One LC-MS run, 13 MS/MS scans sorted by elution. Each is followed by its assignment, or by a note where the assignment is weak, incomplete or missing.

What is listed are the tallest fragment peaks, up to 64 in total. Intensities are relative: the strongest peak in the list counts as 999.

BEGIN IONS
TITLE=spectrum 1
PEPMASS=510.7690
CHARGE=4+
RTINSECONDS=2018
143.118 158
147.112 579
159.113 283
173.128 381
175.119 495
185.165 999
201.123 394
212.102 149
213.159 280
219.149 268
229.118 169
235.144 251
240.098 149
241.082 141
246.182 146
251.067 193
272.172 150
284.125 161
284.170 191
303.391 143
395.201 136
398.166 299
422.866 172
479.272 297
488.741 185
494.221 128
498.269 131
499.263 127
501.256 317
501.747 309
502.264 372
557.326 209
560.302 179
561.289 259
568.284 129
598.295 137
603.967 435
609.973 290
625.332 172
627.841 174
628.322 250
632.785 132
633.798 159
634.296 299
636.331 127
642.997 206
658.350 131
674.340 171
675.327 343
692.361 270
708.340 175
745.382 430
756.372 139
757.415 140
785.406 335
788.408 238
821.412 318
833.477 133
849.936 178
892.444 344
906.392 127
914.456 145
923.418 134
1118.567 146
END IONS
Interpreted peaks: 185.165 = a2, 147.112 = y1, 675.327 = y6, 785.406 = y14++, 609.973 = y16+++, 213.159 = b2, 692.361 = y12++, 628.322 = y11++, 788.408 = y7, 642.997 = y17+++, 560.302 = y5, 849.936 = y15++, 1118.567 = y10, 914.456 = y16++
Hits: {"LVEESVKHSDKLN(deam)GNLEK": "85%", "LVEESVKHSDKLNGN(deam)LEK": "10%"}
The doubt is over which residue is modified.

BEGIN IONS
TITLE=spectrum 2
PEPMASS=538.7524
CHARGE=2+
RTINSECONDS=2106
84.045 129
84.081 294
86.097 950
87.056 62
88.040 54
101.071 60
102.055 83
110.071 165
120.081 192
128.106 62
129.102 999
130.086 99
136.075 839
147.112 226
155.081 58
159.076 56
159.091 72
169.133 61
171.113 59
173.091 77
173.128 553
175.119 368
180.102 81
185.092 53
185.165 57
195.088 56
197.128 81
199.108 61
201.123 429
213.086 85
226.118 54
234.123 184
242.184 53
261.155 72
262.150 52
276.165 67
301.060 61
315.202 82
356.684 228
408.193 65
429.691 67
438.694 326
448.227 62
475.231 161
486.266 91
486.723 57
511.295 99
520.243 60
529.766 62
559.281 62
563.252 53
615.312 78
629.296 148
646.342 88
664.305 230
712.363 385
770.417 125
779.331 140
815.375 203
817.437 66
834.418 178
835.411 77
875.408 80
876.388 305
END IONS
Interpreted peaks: 173.128 = a2, 201.123 = b2, 175.119 = y1, 438.694 = y7++, 876.388 = y7, 664.305 = y5, 779.331 = y6, 159.091 = imm W, 429.691 = y7-H2O++, 448.227 = y3, 88.040 = imm D, 563.252 = y4
Hits: {"VTPDTDW(ox)AR": "65%"}

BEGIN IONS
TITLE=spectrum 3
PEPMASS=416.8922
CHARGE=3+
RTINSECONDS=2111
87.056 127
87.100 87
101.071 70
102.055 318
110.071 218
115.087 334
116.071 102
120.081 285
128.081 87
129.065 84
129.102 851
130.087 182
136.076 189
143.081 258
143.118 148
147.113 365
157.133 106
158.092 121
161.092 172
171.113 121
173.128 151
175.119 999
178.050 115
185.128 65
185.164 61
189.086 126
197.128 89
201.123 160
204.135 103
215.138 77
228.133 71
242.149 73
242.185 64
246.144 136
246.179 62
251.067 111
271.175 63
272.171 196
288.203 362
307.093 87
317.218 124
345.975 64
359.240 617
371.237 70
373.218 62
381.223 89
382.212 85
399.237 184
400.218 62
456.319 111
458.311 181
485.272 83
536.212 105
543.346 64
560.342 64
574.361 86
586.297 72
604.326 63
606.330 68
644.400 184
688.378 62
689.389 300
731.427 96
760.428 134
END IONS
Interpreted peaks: 129.102 = y1-H2O, 147.113 = y1, 102.055 = imm E, 130.087 = y1-NH3, 87.056 = imm N, 317.218 = y3, 382.212 = y7++, 485.272 = b4, 215.138 = a2, 242.185 = y2-H2O
Hits: {"LENKM(ox)EGIGLK isolated at M+1": "30%"}

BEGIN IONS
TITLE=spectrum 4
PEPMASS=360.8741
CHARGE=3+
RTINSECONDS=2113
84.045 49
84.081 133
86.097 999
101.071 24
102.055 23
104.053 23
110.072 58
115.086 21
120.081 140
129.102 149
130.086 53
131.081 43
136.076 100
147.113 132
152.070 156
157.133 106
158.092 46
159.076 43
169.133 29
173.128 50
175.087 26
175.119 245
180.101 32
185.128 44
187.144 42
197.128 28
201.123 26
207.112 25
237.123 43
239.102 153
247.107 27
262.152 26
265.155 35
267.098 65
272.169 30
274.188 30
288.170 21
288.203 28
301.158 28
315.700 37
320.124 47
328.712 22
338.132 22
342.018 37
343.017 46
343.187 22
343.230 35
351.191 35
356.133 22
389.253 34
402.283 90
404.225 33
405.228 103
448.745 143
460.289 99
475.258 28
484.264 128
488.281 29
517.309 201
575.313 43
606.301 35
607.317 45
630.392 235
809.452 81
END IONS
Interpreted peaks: 86.097 = imm L/I, 129.102 = y1-H2O, 448.745 = y7++, 84.081 = imm K-NH3, 147.113 = y1, 484.264 = y8++, 157.133 = a2, 110.072 = imm H, 130.086 = y1-NH3, 84.045 = imm E-H2O, 185.128 = b2, 475.258 = y8-H2O++, 102.055 = imm E
Hits: {"LAHEIE(cam)ALK": "30%", "LAH(cam)EIEALK": "20%", "LAHE(cam)IEALK": "5%"}
The doubt is over which residue is modified.

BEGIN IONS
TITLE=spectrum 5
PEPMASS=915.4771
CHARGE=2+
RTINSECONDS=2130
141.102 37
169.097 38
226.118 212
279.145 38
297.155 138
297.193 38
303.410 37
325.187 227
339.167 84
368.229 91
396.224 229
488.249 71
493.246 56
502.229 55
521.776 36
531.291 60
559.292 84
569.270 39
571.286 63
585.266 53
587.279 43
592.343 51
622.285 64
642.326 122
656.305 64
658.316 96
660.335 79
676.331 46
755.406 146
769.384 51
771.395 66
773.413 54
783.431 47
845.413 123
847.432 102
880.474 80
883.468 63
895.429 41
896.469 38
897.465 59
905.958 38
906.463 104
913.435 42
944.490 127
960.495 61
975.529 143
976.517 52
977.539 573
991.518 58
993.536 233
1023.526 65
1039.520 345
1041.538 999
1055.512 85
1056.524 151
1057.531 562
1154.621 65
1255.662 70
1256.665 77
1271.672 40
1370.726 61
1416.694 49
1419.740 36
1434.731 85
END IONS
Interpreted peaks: 1057.531 = y9, 1039.520 = y9-H2O, 993.536 = y9-CH4SO, 396.224 = b4, 325.187 = PQV internal, 755.406 = b7-H2O, 297.155 = b3, 944.490 = y8, 642.326 = b6-H2O, 906.463 = parent-H2O++, 847.432 = y7, 368.229 = a4, 1434.731 = y12, 559.292 = b5, 660.335 = b6, 488.249 = PQVY internal, 622.285 = y5, 1370.726 = y12-CH4SO, 531.291 = a5, 493.246 = y4, 773.413 = b7, 783.431 = y7-CH4SO, 1271.672 = y11, 279.145 = b3-H2O, 169.097 = b2, 141.102 = a2
Hits: {"APQVYTIP(ox)PPKEQM(ox)AK": "60%", "APQVYTIPP(ox)PKEQM(ox)AK": "10%"}
The doubt is over which residue is modified.

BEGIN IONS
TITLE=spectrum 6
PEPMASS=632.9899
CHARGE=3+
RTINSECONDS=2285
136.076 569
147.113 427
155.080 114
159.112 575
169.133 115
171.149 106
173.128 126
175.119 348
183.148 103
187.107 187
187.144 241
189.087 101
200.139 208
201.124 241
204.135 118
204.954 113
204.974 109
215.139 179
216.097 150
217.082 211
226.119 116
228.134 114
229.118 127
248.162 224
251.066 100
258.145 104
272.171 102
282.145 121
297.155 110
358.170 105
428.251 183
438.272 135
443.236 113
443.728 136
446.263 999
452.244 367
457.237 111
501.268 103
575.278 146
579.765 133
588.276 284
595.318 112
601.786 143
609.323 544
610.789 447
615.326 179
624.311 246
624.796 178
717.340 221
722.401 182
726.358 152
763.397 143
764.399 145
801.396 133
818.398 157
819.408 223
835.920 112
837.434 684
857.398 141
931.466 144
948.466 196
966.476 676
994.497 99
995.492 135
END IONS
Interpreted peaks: nothing assigned
Hits: unidentified

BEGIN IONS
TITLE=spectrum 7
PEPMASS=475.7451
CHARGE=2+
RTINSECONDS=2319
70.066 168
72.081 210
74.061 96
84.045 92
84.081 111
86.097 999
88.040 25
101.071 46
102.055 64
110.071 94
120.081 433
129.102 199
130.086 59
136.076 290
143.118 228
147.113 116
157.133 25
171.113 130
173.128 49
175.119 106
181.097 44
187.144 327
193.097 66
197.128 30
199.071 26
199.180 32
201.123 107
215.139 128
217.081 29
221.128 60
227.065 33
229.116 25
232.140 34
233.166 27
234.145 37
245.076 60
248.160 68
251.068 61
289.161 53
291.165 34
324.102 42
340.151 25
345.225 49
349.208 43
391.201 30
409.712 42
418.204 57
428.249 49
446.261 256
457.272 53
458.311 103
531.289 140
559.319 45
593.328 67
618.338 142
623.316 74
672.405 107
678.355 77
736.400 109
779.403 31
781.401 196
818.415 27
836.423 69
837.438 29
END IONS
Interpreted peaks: 86.097 = imm L/I, 120.081 = imm F, 446.261 = y4, 129.102 = y1-H2O, 70.066 = imm P, 147.113 = y1, 84.081 = imm K-NH3, 74.061 = imm T, 84.045 = imm E-H2O, 248.160 = y2, 593.328 = y5, 102.055 = a1, 245.076 = b2, 130.086 = y1-NH3, 428.249 = y4-H2O, 349.208 = y3, 227.065 = b2-H2O, 217.081 = a2, 340.151 = b3-H2O, 88.040 = imm D
Hits: {"EDLFPTTK": "95%"}

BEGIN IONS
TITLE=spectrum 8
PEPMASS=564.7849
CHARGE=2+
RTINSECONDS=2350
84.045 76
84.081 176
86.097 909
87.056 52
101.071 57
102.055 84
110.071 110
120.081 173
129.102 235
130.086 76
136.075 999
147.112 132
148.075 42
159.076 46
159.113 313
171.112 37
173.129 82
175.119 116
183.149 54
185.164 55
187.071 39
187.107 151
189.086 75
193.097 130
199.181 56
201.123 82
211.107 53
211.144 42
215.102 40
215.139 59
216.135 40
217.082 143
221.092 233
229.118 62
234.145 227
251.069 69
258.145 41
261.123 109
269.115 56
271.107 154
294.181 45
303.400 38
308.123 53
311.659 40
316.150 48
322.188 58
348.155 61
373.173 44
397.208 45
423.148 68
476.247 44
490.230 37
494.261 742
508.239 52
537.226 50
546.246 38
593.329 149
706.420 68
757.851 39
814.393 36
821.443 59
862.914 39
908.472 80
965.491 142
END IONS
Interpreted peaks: 136.075 = imm Y, 86.097 = imm L/I, 494.261 = y4, 129.102 = y1-H2O, 221.092 = b2, 234.145 = y2, 84.081 = imm K-NH3, 120.081 = imm F, 593.329 = y5, 965.491 = y9, 147.112 = y1, 193.097 = a2, 261.123 = P(ox)F internal, 201.123 = DI-CO internal, 908.472 = y8, 130.086 = y1-NH3, 706.420 = y6, 423.148 = b4, 229.118 = DI internal, 348.155 = P(ox)FS internal, 821.443 = y7, 308.123 = b3, 316.150 = SDI internal, 476.247 = y4-H2O, 373.173 = GSDI internal, 216.135 = y2-H2O
Hits: {"YGSDIVP(ox)FSK": "55%"}

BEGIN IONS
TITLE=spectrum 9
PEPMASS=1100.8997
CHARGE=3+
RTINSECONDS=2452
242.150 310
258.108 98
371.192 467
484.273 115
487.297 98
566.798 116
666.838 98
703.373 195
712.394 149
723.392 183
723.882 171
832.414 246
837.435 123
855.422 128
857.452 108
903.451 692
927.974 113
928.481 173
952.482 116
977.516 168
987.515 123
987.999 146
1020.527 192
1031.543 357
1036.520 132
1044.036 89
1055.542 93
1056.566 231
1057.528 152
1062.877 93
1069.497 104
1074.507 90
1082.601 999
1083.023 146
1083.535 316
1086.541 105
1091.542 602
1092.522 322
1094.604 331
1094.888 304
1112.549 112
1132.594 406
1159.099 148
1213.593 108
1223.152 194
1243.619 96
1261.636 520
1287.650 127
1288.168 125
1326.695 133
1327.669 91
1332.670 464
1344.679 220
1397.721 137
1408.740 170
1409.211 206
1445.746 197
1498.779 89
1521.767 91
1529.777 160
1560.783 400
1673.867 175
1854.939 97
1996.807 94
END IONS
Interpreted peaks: 903.451 = y8, 1261.636 = y11, 371.192 = b3, 1332.670 = y12, 1132.594 = y10, 1560.783 = y14, 1031.543 = y9, 242.150 = b2, 1094.888 = parent-NH3+++, 832.414 = y7, 1344.679 = y24++, 1445.746 = y13, 703.373 = y6, 1223.152 = y22++, 723.392 = y13++, 1673.867 = y15, 928.481 = b16++ isotope, 1529.777 = y27++, 1159.099 = y21++, 1397.721 = b12, 1326.695 = b11, 855.422 = b7, 1287.650 = y23++, 837.435 = y15++, 987.515 = y18++, 566.798 = y10++, 484.273 = b4, 927.974 = b16++, 1112.549 = b9, 1213.593 = b10, 666.838 = y12++, 258.108 = QE internal, 487.297 = y4, 1854.939 = b16, 1243.619 = y11-H2O, 1062.877 = y28+++, 1498.779 = b13, 1044.036 = y19++
Hits: {"IQELQNEKETLATQLDLAETKAESEQLAR isolated at M+1": "99%"}

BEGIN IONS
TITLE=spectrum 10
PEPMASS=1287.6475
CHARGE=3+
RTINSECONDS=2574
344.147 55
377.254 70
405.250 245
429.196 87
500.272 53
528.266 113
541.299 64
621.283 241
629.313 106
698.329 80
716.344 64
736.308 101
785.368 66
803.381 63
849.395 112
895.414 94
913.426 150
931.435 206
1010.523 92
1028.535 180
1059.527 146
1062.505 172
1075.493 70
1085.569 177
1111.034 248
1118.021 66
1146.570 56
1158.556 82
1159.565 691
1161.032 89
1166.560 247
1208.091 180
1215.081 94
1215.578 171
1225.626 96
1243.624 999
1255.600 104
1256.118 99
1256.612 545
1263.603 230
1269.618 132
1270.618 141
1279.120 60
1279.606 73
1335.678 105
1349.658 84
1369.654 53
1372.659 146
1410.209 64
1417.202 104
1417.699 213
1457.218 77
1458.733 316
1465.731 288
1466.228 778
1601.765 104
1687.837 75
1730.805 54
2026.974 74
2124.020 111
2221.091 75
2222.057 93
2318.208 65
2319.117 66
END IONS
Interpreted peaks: nothing assigned
Hits: not identified

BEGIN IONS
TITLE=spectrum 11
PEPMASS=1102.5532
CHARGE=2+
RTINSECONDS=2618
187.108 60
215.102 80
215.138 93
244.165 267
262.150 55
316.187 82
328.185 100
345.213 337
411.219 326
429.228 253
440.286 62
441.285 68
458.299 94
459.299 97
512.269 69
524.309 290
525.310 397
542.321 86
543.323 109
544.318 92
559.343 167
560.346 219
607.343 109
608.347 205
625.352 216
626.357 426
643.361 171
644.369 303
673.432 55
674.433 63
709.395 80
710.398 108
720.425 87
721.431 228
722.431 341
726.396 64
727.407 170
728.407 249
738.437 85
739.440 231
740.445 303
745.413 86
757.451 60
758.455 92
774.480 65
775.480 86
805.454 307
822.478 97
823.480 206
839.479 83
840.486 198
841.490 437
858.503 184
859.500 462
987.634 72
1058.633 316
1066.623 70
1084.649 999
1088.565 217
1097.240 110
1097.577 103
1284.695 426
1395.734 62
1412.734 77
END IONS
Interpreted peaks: 1284.695 = y12, 805.454 = y7, 1088.565 = y10, 1412.734 = y13, 1395.734 = y13-NH3, 262.150 = y2
Hits: {"AQPSSASYQPVPADP(ox)FAIVSR": "35%"}

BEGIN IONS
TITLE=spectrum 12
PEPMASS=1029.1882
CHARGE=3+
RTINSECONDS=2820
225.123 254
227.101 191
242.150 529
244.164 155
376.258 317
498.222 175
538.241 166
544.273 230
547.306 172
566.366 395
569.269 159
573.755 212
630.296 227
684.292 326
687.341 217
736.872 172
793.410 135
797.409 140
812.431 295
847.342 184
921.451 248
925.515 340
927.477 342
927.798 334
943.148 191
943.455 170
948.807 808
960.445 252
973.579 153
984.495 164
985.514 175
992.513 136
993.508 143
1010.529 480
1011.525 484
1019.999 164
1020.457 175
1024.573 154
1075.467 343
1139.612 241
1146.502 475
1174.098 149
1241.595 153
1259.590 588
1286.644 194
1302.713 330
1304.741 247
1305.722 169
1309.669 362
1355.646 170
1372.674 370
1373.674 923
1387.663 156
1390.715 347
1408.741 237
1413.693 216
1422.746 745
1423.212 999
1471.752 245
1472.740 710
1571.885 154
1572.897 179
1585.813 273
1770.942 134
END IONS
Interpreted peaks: 948.807 = y26+++, 242.150 = b2, 925.515 = y8, 812.431 = y7, 225.123 = b2-NH3, 1139.612 = y10, 1413.693 = y26-H2O++, 547.306 = y5, 1024.573 = y9, 1174.098 = y21++
Hits: {"IQPGSQQADFLDALIVSM(diox)DVIQHETIGK": "35%"}

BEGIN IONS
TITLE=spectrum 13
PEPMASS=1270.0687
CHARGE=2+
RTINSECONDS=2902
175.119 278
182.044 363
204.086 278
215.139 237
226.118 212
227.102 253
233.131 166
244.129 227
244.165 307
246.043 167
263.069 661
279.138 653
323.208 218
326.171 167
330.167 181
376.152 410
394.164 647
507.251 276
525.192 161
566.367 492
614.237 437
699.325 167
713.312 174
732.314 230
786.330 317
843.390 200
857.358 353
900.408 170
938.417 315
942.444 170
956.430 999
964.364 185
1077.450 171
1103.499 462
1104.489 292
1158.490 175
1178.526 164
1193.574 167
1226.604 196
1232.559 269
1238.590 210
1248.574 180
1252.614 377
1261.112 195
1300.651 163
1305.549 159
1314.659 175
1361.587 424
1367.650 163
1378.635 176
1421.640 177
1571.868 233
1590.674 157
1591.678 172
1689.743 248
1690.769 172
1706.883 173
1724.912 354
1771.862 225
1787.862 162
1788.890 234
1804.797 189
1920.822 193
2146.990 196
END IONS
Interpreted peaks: 279.138 = y2, 394.164 = y3, 1103.499 = y10-H2O, 376.152 = y3-H2O, 507.251 = y4, 1232.559 = b12, 227.102 = b2-NH3, 1689.743 = b17, 215.139 = y2-CH4SO, 244.129 = b2, 226.118 = b2-H2O, 843.390 = b9, 1804.797 = b18, 330.167 = y3-CH4SO, 1591.678 = b16 isotope, 942.444 = b10, 1178.526 = y11, 1590.674 = b16
Hits: {"DKPSGDTAAVFE(me)EGGDVDDLLDM(ox)I": "35%"}

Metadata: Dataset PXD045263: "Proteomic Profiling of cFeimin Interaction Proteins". In terms of species, the sample is from Homo sapiens. The study searches for proteins that bind cFeimin in human skeletal muscle cells. Flag-tagged cFeimin was overexpressed by adenoviral infection in HSkMC cells, pulled down with anti-Flag beads after 48 h of differentiation, and two SDS-PAGE gel regions were analysed by mass spectrometry. Sample details: strain: HSkMC; material: skeletal muscle cells; genotype: overexpression of Flag-tagged cFeimin; treatment: adenoviral infection; bait Flag-cFeimin; time: 48 h differentiation; extract: anti-Flag (DYKDDDK) agarose pull-down; fraction: gel region 75-150 kDa. Protease used: trypsin. Spectra were recorded on Orbitrap Fusion using HCD fragmentation.